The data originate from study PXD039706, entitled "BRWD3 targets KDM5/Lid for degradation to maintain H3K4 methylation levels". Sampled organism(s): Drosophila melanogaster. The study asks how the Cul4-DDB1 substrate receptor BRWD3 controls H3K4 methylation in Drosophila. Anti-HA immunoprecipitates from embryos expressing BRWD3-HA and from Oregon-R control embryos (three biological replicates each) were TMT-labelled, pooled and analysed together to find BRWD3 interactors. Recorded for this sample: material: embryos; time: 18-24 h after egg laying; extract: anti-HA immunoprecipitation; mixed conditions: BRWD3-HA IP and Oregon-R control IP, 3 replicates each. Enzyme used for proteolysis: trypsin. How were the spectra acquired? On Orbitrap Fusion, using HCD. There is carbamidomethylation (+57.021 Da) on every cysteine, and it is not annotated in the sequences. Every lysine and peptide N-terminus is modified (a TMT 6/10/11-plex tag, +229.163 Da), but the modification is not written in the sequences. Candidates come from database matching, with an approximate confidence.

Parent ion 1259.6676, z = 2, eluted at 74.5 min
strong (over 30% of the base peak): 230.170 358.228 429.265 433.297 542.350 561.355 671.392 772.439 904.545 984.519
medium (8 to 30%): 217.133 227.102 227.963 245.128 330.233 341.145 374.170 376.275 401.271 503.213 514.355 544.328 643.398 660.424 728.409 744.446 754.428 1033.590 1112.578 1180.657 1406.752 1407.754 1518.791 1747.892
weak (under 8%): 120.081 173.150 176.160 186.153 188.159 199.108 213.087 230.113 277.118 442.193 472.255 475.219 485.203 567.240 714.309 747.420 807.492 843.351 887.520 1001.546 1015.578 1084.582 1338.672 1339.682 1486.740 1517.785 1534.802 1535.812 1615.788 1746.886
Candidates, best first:
1. QAIETPDQPEFEPFVQGK (confidence 0.99)
Modified residues: only the fixed ones
Calculated monoisotopic mass: 2517.3157 Da
Precursor error: +2.0 ppm
Backbone bonds with an ion: 15 of 17
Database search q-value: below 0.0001
Measured neutral mass: 2517.321 Da
Order not fixed by the main ion series: P6-D7, P9-E10
Peak assignments: F immonium (120.081) | internal TP (199.108) | internal PD (213.087) | internal PF-CO (217.133) | internal PE (227.102) | cleaved tag (230.170) | internal PF (245.128) | internal EF (277.118) | a1 (330.233) | internal PDQ (341.145) | b1 (358.228) | internal PEF (374.170) | y1 (376.275) | a2 (401.271) | b2 (429.265) | y2 (433.297) | internal TPDQ (442.193) | internal PFVQ (472.255) | internal PEFE (503.213) | a3 (514.355) | b3 (542.350) | y3-NH3 (544.328) | y3 (561.355) | internal PDQPE (567.240) | y4-NH3 (643.398) | y4 (660.424) | b4 (671.392) | internal PDQPEF (714.309) | a5 (744.446) | b5-H2O (754.428) | b5 (772.439) | y5 (807.492) | y6-NH3 (887.520) | y6 (904.545) | b7 (984.519) | y7-H2O (1015.578) | y7 (1033.590) | a8 (1084.582) | b8 (1112.578) | y8 (1180.657) | b10 (1338.672) | b10 isotope (1339.682) | y10 (1406.752) | y10 isotope (1407.754) | y11-NH3 (1517.785) | y11-NH3 isotope (1518.791) | y11 (1534.802) | y11 isotope (1535.812) | y13 (1746.886)